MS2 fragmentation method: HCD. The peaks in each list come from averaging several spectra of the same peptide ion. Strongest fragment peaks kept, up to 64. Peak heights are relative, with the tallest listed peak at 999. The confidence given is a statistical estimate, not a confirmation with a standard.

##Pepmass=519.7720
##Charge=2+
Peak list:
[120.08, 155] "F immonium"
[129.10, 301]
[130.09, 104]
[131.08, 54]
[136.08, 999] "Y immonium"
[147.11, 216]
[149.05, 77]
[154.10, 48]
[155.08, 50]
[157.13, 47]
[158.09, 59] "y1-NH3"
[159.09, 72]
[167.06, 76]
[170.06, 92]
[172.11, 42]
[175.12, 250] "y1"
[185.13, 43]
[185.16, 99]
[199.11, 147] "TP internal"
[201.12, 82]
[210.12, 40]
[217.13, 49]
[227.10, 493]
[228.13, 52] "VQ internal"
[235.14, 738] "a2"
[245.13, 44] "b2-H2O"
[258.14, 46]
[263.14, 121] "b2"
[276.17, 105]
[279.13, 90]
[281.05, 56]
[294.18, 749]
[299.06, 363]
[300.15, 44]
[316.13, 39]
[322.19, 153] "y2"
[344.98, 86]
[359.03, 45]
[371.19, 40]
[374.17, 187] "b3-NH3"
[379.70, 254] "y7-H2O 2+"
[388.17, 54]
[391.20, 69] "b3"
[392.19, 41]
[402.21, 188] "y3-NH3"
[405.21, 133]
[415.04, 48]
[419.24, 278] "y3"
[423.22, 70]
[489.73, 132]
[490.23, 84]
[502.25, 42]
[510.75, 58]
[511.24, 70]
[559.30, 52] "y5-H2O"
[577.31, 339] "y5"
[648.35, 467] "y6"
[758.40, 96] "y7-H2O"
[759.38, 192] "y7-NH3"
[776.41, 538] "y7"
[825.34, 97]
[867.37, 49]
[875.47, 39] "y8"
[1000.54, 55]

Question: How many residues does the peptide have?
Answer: Length: 9 residues.

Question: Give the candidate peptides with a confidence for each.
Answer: YVQAGTPFR (prob. 0.99)

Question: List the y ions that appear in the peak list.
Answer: y1, y2, y3, y5, y6, y7 and y8.

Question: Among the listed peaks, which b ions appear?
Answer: b2 and b3.